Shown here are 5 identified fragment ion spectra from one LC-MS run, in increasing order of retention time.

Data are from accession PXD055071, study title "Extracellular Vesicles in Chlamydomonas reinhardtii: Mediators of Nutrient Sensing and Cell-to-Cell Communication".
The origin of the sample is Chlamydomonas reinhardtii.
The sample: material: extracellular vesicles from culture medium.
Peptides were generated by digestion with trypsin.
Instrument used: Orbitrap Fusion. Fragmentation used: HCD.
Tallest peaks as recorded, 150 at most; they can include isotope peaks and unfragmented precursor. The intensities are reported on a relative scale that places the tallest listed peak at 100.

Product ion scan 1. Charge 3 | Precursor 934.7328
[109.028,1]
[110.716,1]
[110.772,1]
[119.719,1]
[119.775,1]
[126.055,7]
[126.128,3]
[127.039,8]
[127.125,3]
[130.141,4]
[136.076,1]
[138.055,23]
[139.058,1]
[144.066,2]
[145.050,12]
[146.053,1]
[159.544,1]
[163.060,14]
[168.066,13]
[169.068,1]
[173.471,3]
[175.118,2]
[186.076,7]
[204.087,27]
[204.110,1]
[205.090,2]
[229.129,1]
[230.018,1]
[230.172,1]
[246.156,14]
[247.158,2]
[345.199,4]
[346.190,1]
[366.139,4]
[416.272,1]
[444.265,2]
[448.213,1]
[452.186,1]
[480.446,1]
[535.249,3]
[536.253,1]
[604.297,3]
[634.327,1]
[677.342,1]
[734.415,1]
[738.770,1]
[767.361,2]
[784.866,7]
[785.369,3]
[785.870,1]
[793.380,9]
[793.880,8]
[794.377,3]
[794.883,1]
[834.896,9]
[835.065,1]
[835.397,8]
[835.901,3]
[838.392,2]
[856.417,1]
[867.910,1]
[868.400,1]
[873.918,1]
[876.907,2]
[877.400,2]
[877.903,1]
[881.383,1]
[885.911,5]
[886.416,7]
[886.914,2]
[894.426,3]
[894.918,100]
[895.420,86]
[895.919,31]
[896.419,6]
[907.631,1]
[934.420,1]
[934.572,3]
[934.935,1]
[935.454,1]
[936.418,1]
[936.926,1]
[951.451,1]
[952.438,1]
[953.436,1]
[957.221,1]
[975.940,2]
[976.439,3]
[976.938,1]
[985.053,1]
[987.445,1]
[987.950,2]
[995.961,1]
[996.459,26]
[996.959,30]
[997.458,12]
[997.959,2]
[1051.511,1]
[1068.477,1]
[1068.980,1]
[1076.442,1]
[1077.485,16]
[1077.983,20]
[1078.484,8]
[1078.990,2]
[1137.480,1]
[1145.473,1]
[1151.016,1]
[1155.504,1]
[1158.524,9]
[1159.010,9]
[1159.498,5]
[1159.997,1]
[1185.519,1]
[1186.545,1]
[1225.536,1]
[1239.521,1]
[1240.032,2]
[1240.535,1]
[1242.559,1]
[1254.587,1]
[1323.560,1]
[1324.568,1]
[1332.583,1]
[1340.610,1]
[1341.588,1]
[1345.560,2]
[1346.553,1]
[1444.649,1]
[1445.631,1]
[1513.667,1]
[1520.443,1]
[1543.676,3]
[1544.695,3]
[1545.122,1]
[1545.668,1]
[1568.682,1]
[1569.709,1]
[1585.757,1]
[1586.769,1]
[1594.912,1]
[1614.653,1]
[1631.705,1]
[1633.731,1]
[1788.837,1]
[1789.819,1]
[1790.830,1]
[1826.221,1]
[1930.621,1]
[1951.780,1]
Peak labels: [(126.128, "tag reporter"), (127.125, "tag reporter"), (130.141, "tag reporter"), (138.055, "HexNAc fragment"), (139.058, "HexNAc fragment 13C"), (144.066, "HexNAc fragment"), (168.066, "HexNAc-2H2O"), (169.068, "HexNAc-2H2O 13C"), (175.118, "y1"), (186.076, "HexNAc-H2O"), (204.087, "HexNAc"), (205.090, "HexNAc 13C"), (230.172, "intact tag"), (246.156, "y2"), (247.158, "y2 13C"), (345.199, "b1"), (366.139, "HexHexNAc"), (416.272, "a2"), (444.265, "b2"), (535.249, "y5"), (536.253, "y5 13C"), (604.297, "b3"), (767.361, "b4"), (793.380, "Y0^2"), (793.880, "Y0^2 13C"), (794.377, "Y0^2 13C2"), (794.883, "Y0^2 13C3"), (838.392, "b5"), (894.918, "Y1^2"), (895.420, "Y1^2 13C"), (895.919, "Y1^2 13C2"), (896.419, "Y1^2 13C3"), (952.438, "b6"), (953.436, "b6 13C"), (996.459, "Y2^2"), (996.959, "Y2^2 13C"), (997.458, "Y2^2 13C2"), (997.959, "Y2^2 13C3"), (1051.511, "b7"), (1077.485, "Y3^2"), (1077.983, "Y3^2 13C"), (1078.484, "Y3^2 13C2"), (1078.990, "Y3^2 13C3"), (1158.524, "Y4^2"), (1239.521, "Y5^2"), (1240.032, "Y5^2 13C"), (1240.535, "Y5^2 13C2"), (1340.610, "b10"), (1585.757, "Y0"), (1586.769, "Y0 13C"), (1788.837, "Y1")]
Best hit: (+229.16)-DVC(+57.02)YAN(+1216.42)VSSDAR (0.90)
Protein's organism: Chlamydomonas reinhardtii | Measured neutral mass: 2801.177 Da

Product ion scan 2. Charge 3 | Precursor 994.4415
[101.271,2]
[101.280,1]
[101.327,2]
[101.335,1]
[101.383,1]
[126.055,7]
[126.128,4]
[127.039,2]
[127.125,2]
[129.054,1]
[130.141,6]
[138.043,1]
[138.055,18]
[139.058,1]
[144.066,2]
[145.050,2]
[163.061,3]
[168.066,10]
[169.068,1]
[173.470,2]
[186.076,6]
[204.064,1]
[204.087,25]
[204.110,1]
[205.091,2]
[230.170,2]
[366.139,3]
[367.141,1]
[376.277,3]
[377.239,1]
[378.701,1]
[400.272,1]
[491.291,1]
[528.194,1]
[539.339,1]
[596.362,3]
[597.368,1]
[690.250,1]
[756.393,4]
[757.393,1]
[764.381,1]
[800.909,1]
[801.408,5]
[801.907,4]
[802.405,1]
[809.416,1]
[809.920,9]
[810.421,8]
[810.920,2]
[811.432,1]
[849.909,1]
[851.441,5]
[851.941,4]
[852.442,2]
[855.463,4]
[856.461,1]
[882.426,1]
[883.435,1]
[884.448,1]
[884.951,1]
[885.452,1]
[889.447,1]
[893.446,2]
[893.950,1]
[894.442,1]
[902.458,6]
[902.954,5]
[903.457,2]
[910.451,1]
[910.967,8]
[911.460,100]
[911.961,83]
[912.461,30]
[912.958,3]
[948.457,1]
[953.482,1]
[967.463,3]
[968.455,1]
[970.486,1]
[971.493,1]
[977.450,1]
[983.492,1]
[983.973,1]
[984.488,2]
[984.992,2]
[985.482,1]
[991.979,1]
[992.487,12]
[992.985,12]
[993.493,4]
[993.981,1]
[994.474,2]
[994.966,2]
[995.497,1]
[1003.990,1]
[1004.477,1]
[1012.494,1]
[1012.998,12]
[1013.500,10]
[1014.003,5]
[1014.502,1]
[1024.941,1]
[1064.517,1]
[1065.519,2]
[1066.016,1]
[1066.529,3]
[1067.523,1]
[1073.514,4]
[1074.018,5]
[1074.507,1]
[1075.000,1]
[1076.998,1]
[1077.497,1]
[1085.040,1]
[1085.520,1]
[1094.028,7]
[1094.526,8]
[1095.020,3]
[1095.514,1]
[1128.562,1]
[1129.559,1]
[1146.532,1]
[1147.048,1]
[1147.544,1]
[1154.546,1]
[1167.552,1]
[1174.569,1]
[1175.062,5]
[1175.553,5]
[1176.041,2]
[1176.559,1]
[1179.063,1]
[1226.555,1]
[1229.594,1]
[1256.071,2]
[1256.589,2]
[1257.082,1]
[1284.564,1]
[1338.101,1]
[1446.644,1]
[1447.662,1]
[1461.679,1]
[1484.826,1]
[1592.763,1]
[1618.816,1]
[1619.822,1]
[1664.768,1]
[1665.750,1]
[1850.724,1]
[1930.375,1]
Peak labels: [(126.128, "tag reporter"), (127.125, "tag reporter"), (130.141, "tag reporter"), (138.055, "HexNAc fragment"), (139.058, "HexNAc fragment 13C"), (144.066, "HexNAc fragment"), (168.066, "HexNAc-2H2O"), (169.068, "HexNAc-2H2O 13C"), (186.076, "HexNAc-H2O"), (204.087, "HexNAc"), (205.091, "HexNAc 13C"), (230.170, "intact tag"), (366.139, "HexHexNAc"), (367.141, "HexHexNAc 13C"), (376.277, "y1"), (528.194, "Hex2HexNAc"), (596.362, "y3"), (597.368, "y3 13C"), (756.393, "y4"), (757.393, "y4 13C"), (809.920, "Y0^2"), (810.421, "Y0^2 13C"), (810.920, "Y0^2 13C2"), (855.463, "y5"), (856.461, "y5 13C"), (911.460, "Y1^2"), (911.961, "Y1^2 13C"), (912.461, "Y1^2 13C2"), (912.958, "Y1^2 13C3"), (984.488, "Y1+Fuc^2"), (984.992, "Y1+Fuc^2 13C"), (1012.998, "Y2^2"), (1013.500, "Y2^2 13C"), (1014.003, "Y2^2 13C2"), (1014.502, "Y2^2 13C3"), (1094.028, "Y3^2"), (1094.526, "Y3^2 13C"), (1095.020, "Y3^2 13C2"), (1095.514, "Y3^2 13C3"), (1175.062, "Y4^2"), (1256.071, "Y5^2")]
Best hit: (+229.16)-FN(+1362.48)GTDVC(+57.02)GYK(+229.16) (0.90)
Measured neutral mass: 2980.303 Da

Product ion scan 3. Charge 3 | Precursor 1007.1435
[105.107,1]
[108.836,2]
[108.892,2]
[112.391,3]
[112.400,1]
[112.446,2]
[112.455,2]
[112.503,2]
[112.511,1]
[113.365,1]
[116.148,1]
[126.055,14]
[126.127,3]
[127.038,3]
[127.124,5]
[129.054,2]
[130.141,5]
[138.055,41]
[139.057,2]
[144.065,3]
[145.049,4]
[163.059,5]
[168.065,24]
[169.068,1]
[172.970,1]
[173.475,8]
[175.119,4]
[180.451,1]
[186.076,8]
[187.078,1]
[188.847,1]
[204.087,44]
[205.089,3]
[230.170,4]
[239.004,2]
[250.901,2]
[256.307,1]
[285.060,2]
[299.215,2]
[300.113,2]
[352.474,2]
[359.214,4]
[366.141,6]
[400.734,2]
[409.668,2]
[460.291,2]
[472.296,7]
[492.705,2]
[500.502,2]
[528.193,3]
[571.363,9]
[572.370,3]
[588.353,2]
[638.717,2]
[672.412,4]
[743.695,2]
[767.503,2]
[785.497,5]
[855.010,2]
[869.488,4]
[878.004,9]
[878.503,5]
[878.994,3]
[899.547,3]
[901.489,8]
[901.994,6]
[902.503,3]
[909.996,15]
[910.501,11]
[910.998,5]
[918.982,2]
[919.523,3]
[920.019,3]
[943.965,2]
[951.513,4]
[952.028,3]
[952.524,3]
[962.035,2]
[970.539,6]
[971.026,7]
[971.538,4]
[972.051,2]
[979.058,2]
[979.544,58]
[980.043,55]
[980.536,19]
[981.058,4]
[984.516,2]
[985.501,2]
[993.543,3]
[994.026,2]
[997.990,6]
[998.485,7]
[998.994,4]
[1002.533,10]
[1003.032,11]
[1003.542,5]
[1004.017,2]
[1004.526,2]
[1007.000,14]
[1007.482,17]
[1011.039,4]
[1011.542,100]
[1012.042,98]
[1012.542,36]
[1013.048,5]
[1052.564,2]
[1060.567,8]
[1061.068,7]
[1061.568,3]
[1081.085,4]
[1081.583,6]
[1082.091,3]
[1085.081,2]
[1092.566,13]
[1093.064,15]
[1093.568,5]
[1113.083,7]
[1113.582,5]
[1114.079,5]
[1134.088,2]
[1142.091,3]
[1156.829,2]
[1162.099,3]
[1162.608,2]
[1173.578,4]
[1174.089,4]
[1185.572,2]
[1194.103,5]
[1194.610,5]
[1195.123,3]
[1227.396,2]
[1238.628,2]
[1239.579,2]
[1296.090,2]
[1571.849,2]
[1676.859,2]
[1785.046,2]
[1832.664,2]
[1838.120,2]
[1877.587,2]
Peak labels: [(126.127, "tag reporter"), (127.124, "tag reporter"), (130.141, "tag reporter"), (138.055, "HexNAc fragment"), (139.057, "HexNAc fragment 13C"), (144.065, "HexNAc fragment"), (168.065, "HexNAc-2H2O"), (169.068, "HexNAc-2H2O 13C"), (175.119, "y1"), (186.076, "HexNAc-H2O"), (187.078, "HexNAc-H2O 13C"), (204.087, "HexNAc"), (205.089, "HexNAc 13C"), (230.170, "intact tag"), (359.214, "b1"), (366.141, "HexHexNAc"), (460.291, "y4"), (472.296, "b2"), (528.193, "Hex2HexNAc"), (571.363, "b3"), (572.370, "b3 13C"), (588.353, "y5"), (672.412, "b4"), (785.497, "b5"), (899.547, "b6"), (909.996, "Y0^2"), (910.501, "Y0^2 13C"), (910.998, "Y0^2 13C2"), (1011.542, "Y1^2"), (1012.042, "Y1^2 13C"), (1012.542, "Y1^2 13C2"), (1013.048, "Y1^2 13C3"), (1113.083, "Y2^2"), (1113.582, "Y2^2 13C"), (1114.079, "Y2^2 13C2"), (1194.103, "Y3^2"), (1194.610, "Y3^2 13C")]
Best hit: (+229.16)-ELVTINM(+15.99)ANQTALR carrying about 1200 Da of N-glycan of unsettled composition (0.90)
Measured neutral mass: 3018.409 Da

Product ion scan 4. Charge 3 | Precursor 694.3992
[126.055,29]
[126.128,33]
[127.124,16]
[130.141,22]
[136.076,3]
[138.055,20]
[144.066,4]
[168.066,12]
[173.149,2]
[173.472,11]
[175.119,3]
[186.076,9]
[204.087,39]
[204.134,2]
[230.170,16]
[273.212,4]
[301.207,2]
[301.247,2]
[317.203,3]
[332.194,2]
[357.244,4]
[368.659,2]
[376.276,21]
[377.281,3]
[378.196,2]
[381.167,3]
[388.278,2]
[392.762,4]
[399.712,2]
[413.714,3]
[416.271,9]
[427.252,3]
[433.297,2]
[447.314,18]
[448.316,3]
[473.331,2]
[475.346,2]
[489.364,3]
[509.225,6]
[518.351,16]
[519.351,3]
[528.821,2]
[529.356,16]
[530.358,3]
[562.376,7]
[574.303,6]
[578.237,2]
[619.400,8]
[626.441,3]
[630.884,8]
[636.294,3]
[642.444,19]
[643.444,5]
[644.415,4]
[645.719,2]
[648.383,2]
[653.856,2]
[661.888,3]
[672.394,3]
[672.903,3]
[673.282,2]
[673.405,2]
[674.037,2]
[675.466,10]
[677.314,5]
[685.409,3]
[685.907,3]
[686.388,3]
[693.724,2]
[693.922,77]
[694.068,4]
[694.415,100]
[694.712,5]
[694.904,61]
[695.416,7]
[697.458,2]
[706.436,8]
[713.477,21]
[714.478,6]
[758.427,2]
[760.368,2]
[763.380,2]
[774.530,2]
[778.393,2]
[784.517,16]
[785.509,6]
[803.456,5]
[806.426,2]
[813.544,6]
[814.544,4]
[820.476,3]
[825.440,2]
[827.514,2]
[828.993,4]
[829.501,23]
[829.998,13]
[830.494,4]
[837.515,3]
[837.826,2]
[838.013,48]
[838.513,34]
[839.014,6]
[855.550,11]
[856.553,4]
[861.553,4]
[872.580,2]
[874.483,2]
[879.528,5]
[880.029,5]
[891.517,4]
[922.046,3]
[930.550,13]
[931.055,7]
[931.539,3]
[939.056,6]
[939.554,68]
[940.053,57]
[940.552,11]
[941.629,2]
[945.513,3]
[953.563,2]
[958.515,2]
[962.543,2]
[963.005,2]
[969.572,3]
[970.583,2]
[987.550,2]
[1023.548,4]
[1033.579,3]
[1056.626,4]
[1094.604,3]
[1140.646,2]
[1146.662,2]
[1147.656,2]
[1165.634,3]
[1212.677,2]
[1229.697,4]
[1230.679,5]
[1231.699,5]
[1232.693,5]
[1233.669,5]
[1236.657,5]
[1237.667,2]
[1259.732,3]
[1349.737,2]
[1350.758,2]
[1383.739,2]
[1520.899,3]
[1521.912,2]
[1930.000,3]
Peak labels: [(126.128, "tag reporter"), (127.124, "tag reporter"), (130.141, "tag reporter"), (138.055, "HexNAc fragment"), (144.066, "HexNAc fragment"), (168.066, "HexNAc-2H2O"), (186.076, "HexNAc-H2O"), (204.087, "HexNAc"), (230.170, "intact tag"), (332.194, "y4^2"), (376.276, "y1"), (377.281, "y1 13C"), (416.271, "b2"), (529.356, "b3"), (530.358, "b3 13C"), (642.444, "b4"), (643.444, "b4 13C"), (713.477, "b5"), (714.478, "b5 13C"), (784.517, "b6"), (838.013, "Y0^2"), (838.513, "Y0^2 13C"), (839.014, "Y0^2 13C2"), (874.483, "y6-NH3"), (939.554, "Y1^2"), (940.053, "Y1^2 13C"), (940.552, "Y1^2 13C2"), (945.513, "y7-NH3"), (962.543, "y7"), (1033.579, "y8"), (1146.662, "y9"), (1147.656, "y9 13C"), (1259.732, "y10")]
Best hit: (+229.16)-VSILAAIDEASK(+229.16) with O-linked sugar of composition HexNAc2 (+406.159 Da) (unlocalised) (0.90)
Measured neutral mass: 2080.176 Da

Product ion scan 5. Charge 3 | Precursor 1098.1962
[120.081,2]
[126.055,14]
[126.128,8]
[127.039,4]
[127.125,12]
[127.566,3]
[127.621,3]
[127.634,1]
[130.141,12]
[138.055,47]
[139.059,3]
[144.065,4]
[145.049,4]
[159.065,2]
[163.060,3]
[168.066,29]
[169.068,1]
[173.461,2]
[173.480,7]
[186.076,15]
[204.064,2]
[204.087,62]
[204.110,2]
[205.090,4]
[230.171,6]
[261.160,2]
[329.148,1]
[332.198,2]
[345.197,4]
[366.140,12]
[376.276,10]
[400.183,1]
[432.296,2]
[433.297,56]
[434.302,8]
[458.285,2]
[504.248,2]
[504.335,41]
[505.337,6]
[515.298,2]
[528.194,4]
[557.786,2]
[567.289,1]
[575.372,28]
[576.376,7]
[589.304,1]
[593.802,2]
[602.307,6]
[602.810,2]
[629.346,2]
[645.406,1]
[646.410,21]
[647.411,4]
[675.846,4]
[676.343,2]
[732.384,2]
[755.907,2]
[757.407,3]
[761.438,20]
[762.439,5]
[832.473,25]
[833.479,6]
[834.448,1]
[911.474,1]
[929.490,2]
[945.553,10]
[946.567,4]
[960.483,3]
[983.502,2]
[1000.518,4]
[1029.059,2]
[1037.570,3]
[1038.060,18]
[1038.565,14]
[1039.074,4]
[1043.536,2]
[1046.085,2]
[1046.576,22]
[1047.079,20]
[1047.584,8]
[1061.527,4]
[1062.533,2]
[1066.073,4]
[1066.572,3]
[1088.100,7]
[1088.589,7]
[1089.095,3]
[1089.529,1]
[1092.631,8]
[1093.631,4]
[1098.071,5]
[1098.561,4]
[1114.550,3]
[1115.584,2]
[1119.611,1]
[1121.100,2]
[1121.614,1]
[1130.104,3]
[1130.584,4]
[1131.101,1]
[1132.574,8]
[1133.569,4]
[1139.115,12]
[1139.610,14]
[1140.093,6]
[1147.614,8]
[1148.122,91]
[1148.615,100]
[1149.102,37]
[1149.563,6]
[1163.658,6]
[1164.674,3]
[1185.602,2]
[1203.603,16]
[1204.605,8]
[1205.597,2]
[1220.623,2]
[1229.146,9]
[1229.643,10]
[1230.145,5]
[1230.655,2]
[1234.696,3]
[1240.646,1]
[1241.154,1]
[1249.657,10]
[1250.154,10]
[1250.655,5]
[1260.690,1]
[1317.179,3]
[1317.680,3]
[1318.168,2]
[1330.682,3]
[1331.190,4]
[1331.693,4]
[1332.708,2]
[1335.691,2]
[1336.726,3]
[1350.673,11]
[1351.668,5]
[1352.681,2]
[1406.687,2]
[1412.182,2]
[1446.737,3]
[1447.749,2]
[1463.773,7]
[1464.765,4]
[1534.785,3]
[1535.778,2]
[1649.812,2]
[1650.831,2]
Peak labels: [(120.081, "imm F"), (126.128, "tag reporter"), (127.125, "tag reporter"), (130.141, "tag reporter"), (138.055, "HexNAc fragment"), (139.059, "HexNAc fragment 13C"), (144.065, "HexNAc fragment"), (168.066, "HexNAc-2H2O"), (169.068, "HexNAc-2H2O 13C"), (186.076, "HexNAc-H2O"), (204.087, "HexNAc"), (205.090, "HexNAc 13C"), (230.171, "intact tag"), (261.160, "internal FL"), (329.148, "internal ADAA"), (332.198, "internal AFL"), (345.197, "b1"), (366.140, "HexHexNAc"), (376.276, "y1"), (433.297, "y2"), (434.302, "y2 13C"), (458.285, "b2"), (504.335, "y3"), (505.337, "y3 13C"), (515.298, "b3"), (528.194, "Hex2HexNAc"), (575.372, "y4"), (576.376, "y4 13C"), (629.346, "b4"), (646.410, "y5"), (647.411, "y5 13C"), (757.407, "b5"), (761.438, "y6"), (762.439, "y6 13C"), (832.473, "y7"), (833.479, "y7 13C"), (911.474, "b7-H2O"), (929.490, "b7"), (945.553, "y8"), (983.502, "b8-NH3"), (1000.518, "b8"), (1046.576, "Y0^2"), (1047.079, "Y0^2 13C"), (1047.584, "Y0^2 13C2"), (1092.631, "y9"), (1093.631, "y9 13C"), (1130.584, "b9-NH3"), (1147.614, "b9"), (1148.122, "Y1^2"), (1148.615, "Y1^2 13C"), (1163.658, "y10"), (1234.696, "y11"), (1249.657, "Y2^2"), (1250.154, "Y2^2 13C"), (1250.655, "Y2^2 13C2"), (1260.690, "b10"), (1330.682, "Y3^2"), (1331.190, "Y3^2 13C"), (1331.693, "Y3^2 13C2"), (1446.737, "b12"), (1447.749, "b12 13C")]
Best hit: (+229.16)-DLGNQTAAFLADAAAGK(+229.16) carrying about 1200 Da of N-glycan of unsettled composition (0.90)
Measured neutral mass: 3291.567 Da